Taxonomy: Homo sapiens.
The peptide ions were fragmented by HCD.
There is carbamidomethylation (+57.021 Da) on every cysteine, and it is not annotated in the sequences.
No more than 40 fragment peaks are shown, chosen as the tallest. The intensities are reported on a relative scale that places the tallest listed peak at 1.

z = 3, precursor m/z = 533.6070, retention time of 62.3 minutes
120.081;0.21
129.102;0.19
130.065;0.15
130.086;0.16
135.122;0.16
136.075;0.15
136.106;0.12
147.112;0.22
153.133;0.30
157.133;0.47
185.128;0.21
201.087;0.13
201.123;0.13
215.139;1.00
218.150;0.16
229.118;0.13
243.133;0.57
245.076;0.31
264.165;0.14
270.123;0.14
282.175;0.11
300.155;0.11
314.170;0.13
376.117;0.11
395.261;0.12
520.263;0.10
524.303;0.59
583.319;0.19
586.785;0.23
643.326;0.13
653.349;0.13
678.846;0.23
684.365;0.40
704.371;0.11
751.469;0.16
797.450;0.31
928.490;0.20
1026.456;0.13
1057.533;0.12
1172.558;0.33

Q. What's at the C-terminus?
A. K, that is, lysine.

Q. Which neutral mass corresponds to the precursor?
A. 1597.799 Da, found by subtracting 1.00728 from the m/z and multiplying the difference by 3.

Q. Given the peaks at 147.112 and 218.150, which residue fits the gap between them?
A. They sit 71.038 apart, and that matches alanine (A) (residue mass 71.037).

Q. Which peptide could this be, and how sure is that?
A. LEALDEMLTHDIAK
How sure: 99%
Lower-ranked matches: none in contention

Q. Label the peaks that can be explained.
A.
a2: 215.139
b2: 243.133
AL-CO internal: 157.133
y6: 684.365
y10: 1172.558
y7: 797.450
DE internal: 245.076
y10^2+: 586.785
y12^2+: 678.846
y1: 147.112
AL internal: 185.128
y8: 928.490
y5: 583.319
y1-H2O: 129.102
y2: 218.150
y1-NH3: 130.086
LD internal: 229.118
y11^2+: 643.326
EA internal: 201.087
y2-NH3: 201.123
b3: 314.170
y9: 1057.533
ALD internal: 300.155
DEM internal: 376.117
y9-H2O^2+: 520.263